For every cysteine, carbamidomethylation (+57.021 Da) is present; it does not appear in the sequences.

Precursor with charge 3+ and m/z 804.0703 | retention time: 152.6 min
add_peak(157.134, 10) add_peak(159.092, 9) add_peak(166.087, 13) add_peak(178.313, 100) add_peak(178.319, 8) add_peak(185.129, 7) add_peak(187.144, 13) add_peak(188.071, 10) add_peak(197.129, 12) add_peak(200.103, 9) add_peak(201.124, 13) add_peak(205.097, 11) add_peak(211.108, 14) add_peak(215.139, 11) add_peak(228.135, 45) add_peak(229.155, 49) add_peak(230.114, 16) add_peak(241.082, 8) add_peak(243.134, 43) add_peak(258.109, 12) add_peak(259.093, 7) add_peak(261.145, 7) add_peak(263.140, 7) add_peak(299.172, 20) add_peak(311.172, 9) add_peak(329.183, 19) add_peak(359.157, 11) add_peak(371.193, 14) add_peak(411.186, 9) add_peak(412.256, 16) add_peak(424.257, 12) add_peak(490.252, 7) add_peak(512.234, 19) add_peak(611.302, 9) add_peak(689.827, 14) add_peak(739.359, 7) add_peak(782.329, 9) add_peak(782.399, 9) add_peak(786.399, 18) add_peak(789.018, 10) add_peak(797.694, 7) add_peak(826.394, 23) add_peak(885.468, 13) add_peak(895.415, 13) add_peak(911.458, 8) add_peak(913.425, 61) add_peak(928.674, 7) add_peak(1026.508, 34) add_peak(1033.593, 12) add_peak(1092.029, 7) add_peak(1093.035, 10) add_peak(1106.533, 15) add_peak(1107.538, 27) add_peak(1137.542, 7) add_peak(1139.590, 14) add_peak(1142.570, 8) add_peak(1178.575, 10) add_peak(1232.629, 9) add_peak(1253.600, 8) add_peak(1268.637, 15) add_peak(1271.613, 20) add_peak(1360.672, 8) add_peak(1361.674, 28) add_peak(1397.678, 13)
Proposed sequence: VQTLSEQVQEELLSSQVTQEL + a sodium ion in place of a proton (+21.982 Da) (site open)
Confidence: strong, 90%
Source protein: Apolipoprotein E (APOE, P02649); Location: 58-78; Protein's organism: Homo sapiens
Matched peaks: b_2-NH3 at 211.108, b_2 at 228.135, b_3-H2O at 311.172, b_3 at 329.183, y_3 at 411.186, b_4-H2O at 424.257, y_4 at 512.234, y_5 at 611.302, y_6 at 739.359, b_7 at 786.399, y_7 at 826.394, b_8 at 885.468, y_8-H2O at 895.415, y_8 at 913.425, y_9 at 1026.508, y_10 at 1139.590, b_10 at 1142.570, b_11-H2O at 1253.600, y_11 at 1268.637, b_11 at 1271.613, y_12 at 1397.678

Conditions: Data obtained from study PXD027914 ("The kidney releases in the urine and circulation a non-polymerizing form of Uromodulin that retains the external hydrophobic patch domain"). The biological material was derived from Homo sapiens. Conditions of this sample: method: Orbitrap Fusion Lumos, chymotrypsin digest, EThcD. Digestion of the proteins employed chymotrypsin. Fragmentation mode: HCD.